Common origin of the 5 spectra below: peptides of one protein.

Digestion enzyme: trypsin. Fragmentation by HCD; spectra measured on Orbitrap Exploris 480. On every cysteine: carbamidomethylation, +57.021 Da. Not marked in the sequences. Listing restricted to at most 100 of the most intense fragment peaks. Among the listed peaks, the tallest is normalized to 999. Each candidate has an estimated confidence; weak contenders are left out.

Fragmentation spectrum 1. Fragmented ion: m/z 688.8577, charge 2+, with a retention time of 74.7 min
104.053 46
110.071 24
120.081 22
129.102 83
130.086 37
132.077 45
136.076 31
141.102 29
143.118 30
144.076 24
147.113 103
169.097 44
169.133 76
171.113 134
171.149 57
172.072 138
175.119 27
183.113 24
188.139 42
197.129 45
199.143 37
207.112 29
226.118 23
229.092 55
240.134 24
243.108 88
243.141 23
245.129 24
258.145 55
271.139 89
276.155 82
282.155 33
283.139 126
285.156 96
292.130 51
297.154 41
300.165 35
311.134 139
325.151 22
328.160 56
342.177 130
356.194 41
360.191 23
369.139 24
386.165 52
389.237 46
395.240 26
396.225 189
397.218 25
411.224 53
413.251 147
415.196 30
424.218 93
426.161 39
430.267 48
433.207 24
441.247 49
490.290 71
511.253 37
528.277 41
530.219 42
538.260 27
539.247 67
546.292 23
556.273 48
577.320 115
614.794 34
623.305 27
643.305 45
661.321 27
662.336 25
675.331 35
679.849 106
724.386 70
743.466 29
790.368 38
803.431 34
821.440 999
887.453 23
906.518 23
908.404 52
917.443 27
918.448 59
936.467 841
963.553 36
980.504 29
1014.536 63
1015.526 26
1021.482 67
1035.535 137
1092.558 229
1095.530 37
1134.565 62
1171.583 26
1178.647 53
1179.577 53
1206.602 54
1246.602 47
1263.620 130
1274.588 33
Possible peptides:
  LGNGVDPFSTIEK, very high, 99%
Annotation:
y(1) 147.113
y(2) 276.155
y(3) 389.237
y(4) 490.290
y(5) 577.320
y(6) 724.386
y(7) 821.440
y(7)^2 411.224
y(8) 936.467
y(9) 1035.535
y(10) 1092.558
y(11) 1206.602
y(12) 1263.620
b(2) 171.113
b(3) 285.156
b(4) 342.177
b(5) 441.247
b(6) 556.273
y(1)-H2O 129.102
y(1)-NH3 130.086
y(2)-H2O 258.145
y(7)-H2O 803.431
y(8)-H2O 918.448
y(12)-NH3 1246.602
y(12)-H2O^2 623.305
b(4)-NH3 325.151
b(5)-NH3 424.218
b(6)-H2O 538.260
b(6)-NH3 539.247
a(2) 143.118
a(5) 413.251
a(6) 528.277
prec-H2O^2 679.849
int. GN-CO 144.076
int. GN 172.072
int. GNG 229.092
int. PF 245.129
int. NGV 271.139
int. GNGV 328.160
int. NGVD 386.165
int. PFST 433.207
int. PFSTI 546.292
int. PFSTIE 675.331
Imm-F 120.081
Looks chimeric with: VVNTGYISLPSVK (2+), giving b(2) 199.143, y(4) 430.267, y(7) 743.466, y(9) 963.553, y(11) 1178.647

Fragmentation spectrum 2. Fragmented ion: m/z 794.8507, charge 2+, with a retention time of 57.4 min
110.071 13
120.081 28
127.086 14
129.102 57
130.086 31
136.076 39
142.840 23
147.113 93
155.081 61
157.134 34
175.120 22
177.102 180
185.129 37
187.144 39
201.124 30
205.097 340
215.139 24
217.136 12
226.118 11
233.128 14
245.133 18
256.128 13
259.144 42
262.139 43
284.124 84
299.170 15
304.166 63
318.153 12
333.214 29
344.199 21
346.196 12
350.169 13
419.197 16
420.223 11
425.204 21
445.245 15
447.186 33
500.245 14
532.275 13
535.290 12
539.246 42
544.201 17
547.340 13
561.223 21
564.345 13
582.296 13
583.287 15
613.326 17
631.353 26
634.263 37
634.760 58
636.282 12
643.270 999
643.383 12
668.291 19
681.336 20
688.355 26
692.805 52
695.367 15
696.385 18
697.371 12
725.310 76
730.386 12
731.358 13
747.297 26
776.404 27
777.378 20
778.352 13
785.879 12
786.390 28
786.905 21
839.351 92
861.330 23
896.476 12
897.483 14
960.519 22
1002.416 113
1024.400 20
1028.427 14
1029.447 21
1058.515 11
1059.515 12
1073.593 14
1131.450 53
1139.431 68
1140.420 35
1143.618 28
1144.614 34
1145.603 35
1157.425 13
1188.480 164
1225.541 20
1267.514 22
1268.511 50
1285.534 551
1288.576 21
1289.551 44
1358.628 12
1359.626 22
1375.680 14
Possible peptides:
  GFVPGEYNGENYDK, very high, 99%
Annotation:
y(1) 147.113
y(2) 262.139
y(3) 425.204
y(4) 539.246
y(5) 668.291
y(6) 725.310
y(7) 839.351
y(8) 1002.416
y(9) 1131.450
y(10) 1188.480
y(11) 1285.534
y(11)^2 643.270
y(12)^2 692.805
b(2) 205.097
b(3) 304.166
y(1)-H2O 129.102
y(1)-NH3 130.086
y(11)-H2O 1267.514
y(11)-NH3 1268.511
y(11)-H2O^2 634.263
y(11)-NH3^2 634.760
a(2) 177.102
int. PG-CO 127.086
int. PG 155.081
int. PGE 284.124
int. FVP 344.199
int. PGEY 447.186
Imm-F 120.081
Imm-Y 136.076

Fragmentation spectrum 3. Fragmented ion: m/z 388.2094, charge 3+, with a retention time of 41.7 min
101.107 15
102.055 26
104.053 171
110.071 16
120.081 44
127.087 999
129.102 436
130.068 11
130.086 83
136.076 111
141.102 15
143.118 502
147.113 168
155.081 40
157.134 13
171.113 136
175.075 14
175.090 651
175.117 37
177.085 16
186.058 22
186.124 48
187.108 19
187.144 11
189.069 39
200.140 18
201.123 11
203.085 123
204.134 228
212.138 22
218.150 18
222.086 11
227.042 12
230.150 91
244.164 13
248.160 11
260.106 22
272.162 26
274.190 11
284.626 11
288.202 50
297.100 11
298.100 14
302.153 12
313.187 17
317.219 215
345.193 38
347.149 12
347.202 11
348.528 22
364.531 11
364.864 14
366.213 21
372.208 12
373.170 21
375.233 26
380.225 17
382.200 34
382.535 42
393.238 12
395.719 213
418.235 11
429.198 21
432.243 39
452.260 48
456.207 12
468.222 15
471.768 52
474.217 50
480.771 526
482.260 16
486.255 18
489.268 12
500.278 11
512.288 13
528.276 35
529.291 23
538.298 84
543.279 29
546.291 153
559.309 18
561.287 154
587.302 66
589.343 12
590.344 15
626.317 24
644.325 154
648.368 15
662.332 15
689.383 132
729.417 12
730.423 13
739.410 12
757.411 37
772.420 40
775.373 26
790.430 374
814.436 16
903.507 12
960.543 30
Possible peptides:
  AMGITKEDIGK, very high, 99%
Annotation:
y(1) 147.113
y(2) 204.134
y(3) 317.219
y(4) 432.243
y(5) 561.287
y(6) 689.383
y(6)^2 345.193
y(7) 790.430
y(7)^2 395.719
y(8) 903.507
y(8)^2 452.260
y(9) 960.543
y(9)^2 480.771
y(10)^2 546.291
y(10)^3 364.531
b(2) 203.085
b(3) 260.106
y(1)-H2O 129.102
y(1)-NH3 130.086
y(2)-H2O 186.124
y(2)-NH3 187.108
y(5)-H2O 543.279
y(7)-H2O 772.420
y(9)-H2O^2 471.768
a(2) 175.090
prec-NH3^3 382.535
int. GI-CO 143.118
int. GI 171.113
int. MG 189.069
int. TK-H2O 212.138
int. TK 230.150
int. GIT 272.162
int. MGI 302.153
int. KED 373.170
int. TKED 474.217
int. KEDI 486.255
Imm-K 101.107
Imm-E 102.055
Imm-M 104.053
y(10)^3 iso1 364.864

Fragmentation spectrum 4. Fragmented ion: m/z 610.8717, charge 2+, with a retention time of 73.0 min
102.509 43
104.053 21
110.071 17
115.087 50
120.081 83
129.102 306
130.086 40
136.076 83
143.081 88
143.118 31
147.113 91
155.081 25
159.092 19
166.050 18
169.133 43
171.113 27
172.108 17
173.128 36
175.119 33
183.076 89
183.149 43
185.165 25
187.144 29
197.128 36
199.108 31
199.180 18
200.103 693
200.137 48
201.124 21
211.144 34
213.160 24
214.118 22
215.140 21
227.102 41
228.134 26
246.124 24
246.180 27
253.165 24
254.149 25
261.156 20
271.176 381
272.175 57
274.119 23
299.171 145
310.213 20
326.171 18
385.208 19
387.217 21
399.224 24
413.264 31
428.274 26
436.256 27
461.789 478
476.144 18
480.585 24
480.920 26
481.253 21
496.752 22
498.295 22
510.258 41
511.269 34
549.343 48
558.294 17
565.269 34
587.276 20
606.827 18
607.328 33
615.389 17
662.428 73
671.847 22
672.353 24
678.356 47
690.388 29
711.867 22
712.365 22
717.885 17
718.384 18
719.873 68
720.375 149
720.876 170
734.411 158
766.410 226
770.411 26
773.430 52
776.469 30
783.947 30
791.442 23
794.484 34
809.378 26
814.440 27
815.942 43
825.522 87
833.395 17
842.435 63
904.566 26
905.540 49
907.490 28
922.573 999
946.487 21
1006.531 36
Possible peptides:
  AAGVPPLQLINK, very high, 99%
Annotation:
y(1) 147.113
y(2) 261.156
y(5) 615.389
y(7) 825.522
y(7)^2 413.264
y(8) 922.573
y(8)^2 461.789
b(2) 143.081
b(3) 200.103
b(4) 299.171
y(1)-H2O 129.102
y(1)-NH3 130.086
y(8)-NH3 905.540
a(2) 115.087
a(3) 172.108
a(4) 271.176
int. VP-CO 169.133
int. PL-CO 183.149
int. VP 197.128
int. PL 211.144
int. IN 228.134
int. GVP 254.149
int. PPLQ 436.256
int. PPLQL 549.343
int. PPLQLI 662.428
Looks chimeric with: LTTNLINFER (2+), giving y(1) 175.119, b(2) 215.140, y(4) 565.269, y(5) 678.356, y(6) 791.442, y(8) 1006.531

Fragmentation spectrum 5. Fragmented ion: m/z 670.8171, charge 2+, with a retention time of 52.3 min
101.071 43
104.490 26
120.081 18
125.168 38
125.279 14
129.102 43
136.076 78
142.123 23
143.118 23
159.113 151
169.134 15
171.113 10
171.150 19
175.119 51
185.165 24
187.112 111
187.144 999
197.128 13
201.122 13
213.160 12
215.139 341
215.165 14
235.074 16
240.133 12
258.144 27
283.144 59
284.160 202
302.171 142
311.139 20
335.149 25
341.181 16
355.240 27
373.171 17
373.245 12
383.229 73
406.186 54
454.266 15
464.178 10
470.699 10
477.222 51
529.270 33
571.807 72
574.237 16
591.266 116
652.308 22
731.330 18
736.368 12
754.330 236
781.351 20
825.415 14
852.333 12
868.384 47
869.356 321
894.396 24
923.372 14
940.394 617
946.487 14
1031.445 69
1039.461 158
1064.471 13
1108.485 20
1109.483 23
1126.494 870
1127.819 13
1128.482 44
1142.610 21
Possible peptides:
  TISVADYNAACR, very high, 99%
Annotation:
y(1) 175.119
y(2) 335.149
y(3) 406.186
y(4) 477.222
y(5) 591.266
y(6) 754.330
y(7) 869.356
y(8) 940.394
y(8)^2 470.699
y(9) 1039.461
y(10) 1126.494
b(2) 215.139
b(3) 302.171
y(5)-NH3 574.237
y(7)-NH3 852.333
y(8)-NH3 923.372
y(10)-H2O 1108.485
b(2)-H2O 197.128
b(3)-H2O 284.160
b(4)-H2O 383.229
b(5)-H2O 454.266
a(2) 187.144
int. VA-CO 143.118
int. VA 171.113
int. IS 201.122
int. SVA-H2O 240.133
int. SVA 258.144
int. SVAD 373.171
int. ADYN 464.178
Imm-Y 136.076
y(10)-H2O iso1 1109.483

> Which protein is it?
Isoleucine--tRNA ligase (ileS, A0A6N2TT18, Bacteroides intestinalis).

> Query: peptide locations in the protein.
AMGITKEDIGK (101-111), TISVADYNAACR (112-123), AAGVPPLQLINK (366-377), GFVPGEYNGENYDK (570-583), LGNGVDPFSTIEK (694-706).

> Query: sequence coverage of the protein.
Sequence coverage: 62/1141 residues, 5%.